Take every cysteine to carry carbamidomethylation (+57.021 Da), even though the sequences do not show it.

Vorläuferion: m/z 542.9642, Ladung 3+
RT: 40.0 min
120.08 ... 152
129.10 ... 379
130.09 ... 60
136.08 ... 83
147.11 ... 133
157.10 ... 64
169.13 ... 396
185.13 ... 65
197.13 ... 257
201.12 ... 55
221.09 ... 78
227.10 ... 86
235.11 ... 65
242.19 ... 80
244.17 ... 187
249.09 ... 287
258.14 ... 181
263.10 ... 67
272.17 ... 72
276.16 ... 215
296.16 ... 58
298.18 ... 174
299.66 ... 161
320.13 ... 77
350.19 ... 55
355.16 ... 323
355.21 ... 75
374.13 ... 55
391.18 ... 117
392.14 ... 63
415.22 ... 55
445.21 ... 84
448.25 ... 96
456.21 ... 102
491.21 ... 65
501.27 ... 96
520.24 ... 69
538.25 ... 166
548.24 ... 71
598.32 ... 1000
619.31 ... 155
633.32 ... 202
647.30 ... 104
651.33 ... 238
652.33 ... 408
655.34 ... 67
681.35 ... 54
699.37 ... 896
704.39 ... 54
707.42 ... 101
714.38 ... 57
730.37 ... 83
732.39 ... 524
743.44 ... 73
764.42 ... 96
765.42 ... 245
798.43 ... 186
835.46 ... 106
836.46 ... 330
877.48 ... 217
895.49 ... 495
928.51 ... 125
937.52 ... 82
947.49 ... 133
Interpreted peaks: 147.11 (y1) | 244.17 (y2) | 501.27 (y4) | 598.32 (y5) | 299.66 (y5 2+) | 699.37 (y6) | 350.19 (y6 2+) | 798.43 (y7) | 895.49 (y8) | 448.25 (y8 2+) | 242.19 (b2) | 633.32 (b5) | 732.39 (b6) | 415.22 (b7 2+) | 928.51 (b8) | 129.10 (y1-H2O) | 130.09 (y1-NH3) | 877.48 (y8-H2O) | 714.38 (b6-H2O) | 704.39 (a6) | 169.13 (int VP-CO) | 197.13 (int VP) | 201.12 (int VT) | 227.10 (int PE) | 235.11 (int N(deam)F-CO) | 258.14 (int KE) | 263.10 (int N(deam)F) | 298.18 (int PVT) | 355.16 (int PEQ) | 456.21 (int TPEQ) | 491.21 (int EN(deam)FV) | 520.24 (int KEN(deam)F) | 120.08 (imm. F)
Proposed sequence: LKEN(deam)FVPVTPEQPK
Estimated confidence: high, 95%
Formula: C75H119N17O23
Precursor error: +2.6 ppm
Intensity explained: 64%
Residues whose order the peaks leave open: L1-K2, E3-F5, E11-Q12

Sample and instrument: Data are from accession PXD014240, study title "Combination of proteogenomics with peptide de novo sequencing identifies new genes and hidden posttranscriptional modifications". The material is from Sordaria macrospora. Sample conditions: strain: R19027 (wild type); genotype: wild type; genome: PRJNA391581; material: mycelium; time: 7 days; medium: BMM liquid medium; method: trypsin digestion, pH 8. Cleavage enzyme: trypsin.